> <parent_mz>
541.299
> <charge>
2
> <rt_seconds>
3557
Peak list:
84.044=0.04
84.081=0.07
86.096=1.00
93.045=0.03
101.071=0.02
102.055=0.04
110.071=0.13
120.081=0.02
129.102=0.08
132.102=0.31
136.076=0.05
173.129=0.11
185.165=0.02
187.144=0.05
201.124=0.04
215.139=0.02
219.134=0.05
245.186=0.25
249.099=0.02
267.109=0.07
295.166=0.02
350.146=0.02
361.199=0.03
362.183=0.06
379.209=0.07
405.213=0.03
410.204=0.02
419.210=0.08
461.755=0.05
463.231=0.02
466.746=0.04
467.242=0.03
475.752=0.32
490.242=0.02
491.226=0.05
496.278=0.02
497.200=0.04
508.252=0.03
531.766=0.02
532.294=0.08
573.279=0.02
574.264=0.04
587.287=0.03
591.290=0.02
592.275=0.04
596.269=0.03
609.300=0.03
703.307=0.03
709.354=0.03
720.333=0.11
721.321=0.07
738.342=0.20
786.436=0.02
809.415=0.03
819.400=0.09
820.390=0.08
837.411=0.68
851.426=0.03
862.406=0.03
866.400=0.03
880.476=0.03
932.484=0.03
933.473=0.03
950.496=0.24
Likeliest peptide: QLHETEVLL (99%)
PTMs: none; Chemical formula: C48H80N12O16; Monoisotopic mass: 1080.5815 Da; Backbone bonds with an ion: 6 of 8; Species: Homo sapiens; Precursor neutral mass: 1080.583 Da; Order taken from the database: Q1-H3
Assigned peaks: 86.10 (Imm-L/I), 837.41 (b7), 475.75 (b8^2), 132.10 (y1), 245.19 (y2), 950.50 (b8), 738.34 (b6), 110.07 (Imm-H), 720.33 (b6-H2O), 819.40 (b7-H2O), 532.29 (prec-H2O^2), 820.39 (b7-NH3), 419.21 (b7^2), 721.32 (b6-NH3), 267.11 (internal HE), 379.21 (b3), 362.18 (b3-NH3), 491.23 (b4-NH3), 592.28 (b5-NH3), 84.04 (Imm-E-H2O), 102.06 (Imm-E), 497.20 (internal HETE), 466.75 (b8-H2O^2), 361.20 (b3-H2O), 609.30 (b5), 508.25 (b4), 809.42 (a7), 933.47 (b8-NH3), 467.24 (b8-NH3^2), 932.48 (b8-H2O), 249.10 (internal HE-H2O), 490.24 (b4-H2O), 591.29 (b5-H2O), 410.20 (b7-H2O^2), 101.07 (a1)

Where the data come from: Origin (species): Homo sapiens. The sample: run type: fraction series; strain: SK-N-MC expressing HLA-A*02:01; material: cells; health: Ewing sarcoma; treatment: interferon gamma; dose: 100 IU/mL; time: 24 h; extract: HLA class I peptides (bb7.2 immunoprecipitation); fraction: 1. Take into account that no protease digestion was applied to these peptides. Instrument: Orbitrap Fusion; fragmentation: HCD.